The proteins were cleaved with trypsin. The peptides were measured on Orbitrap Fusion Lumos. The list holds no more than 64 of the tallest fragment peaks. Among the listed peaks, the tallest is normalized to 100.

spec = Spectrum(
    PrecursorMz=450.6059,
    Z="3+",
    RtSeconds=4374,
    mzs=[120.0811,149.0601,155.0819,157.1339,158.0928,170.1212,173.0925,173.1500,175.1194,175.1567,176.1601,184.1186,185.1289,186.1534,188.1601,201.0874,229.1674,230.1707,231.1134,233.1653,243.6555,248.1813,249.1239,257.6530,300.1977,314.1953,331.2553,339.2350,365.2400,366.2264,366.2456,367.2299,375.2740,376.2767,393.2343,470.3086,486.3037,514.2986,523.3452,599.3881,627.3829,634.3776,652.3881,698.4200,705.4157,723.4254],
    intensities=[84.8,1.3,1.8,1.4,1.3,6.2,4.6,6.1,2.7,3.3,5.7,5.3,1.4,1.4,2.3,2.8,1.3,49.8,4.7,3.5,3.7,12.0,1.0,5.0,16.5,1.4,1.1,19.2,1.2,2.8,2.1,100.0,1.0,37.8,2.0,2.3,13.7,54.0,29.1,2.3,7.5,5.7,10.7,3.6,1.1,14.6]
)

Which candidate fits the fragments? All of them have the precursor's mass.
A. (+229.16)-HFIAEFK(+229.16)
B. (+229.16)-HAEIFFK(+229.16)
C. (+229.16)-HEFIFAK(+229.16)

The answer is A, (+229.16)-HFIAEFK(+229.16). Matching b and y ions: 11 for A, 4 for B and 3 for C.

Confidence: almost certain, 99%
Assignments: 120.0811 = imm(F), 157.1339 = int(IA-CO), 173.0925 = int(AE-CO), 184.1186 = b1(2+), 185.1289 = int(IA), 201.0874 = int(AE), 230.1707 = whole tag, 257.6530 = b2(2+), 314.1953 = b3(2+), 339.2350 = a1, 367.2299 = b1, 376.2767 = y1, 486.3037 = a2, 514.2986 = b2, 523.3452 = y2, 599.3881 = a3, 627.3829 = b3, 634.3776 = y3-H2O, 652.3881 = y3, 698.4200 = b4, 705.4157 = y4-H2O, 723.4254 = y4